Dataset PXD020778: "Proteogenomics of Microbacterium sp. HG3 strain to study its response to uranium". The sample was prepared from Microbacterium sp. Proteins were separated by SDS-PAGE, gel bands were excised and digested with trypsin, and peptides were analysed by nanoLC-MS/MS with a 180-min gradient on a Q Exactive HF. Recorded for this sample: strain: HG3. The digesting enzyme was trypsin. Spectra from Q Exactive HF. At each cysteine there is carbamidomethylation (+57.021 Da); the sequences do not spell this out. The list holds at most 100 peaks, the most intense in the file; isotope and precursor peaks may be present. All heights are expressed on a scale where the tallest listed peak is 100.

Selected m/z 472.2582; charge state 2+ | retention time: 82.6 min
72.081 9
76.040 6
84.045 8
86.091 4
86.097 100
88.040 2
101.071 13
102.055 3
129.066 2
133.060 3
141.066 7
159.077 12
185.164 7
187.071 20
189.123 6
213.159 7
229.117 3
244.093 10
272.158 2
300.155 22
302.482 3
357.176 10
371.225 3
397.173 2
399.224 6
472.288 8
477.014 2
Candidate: GELVLDQLG
Assignment confidence: 0.99
Modifications: none | Formula: C41H70N10O15 | Calculated monoisotopic mass: 942.5022 Da | Precursor error: -0.4 ppm | Matched intensity: 88% | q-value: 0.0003 | Neutral mass: 942.502 Da | Stretches of unproven order: G1-E2, L5-Q7
Explained peaks: imm(V) = 72.081; y1+ = 76.040; imm(E-H2O) = 84.045; imm(L/I) = 86.097; imm(D) = 88.040; imm(Q) = 101.071; imm(E) = 102.055; a2+ = 159.077; int LV-CO = 185.164; b2+ = 187.071; y2+ = 189.123; int LV = 213.159; int LD = 229.117; int DQ = 244.093; a3+ = 272.158; b3+ = 300.155; int LDQ = 357.176; b4+ = 399.224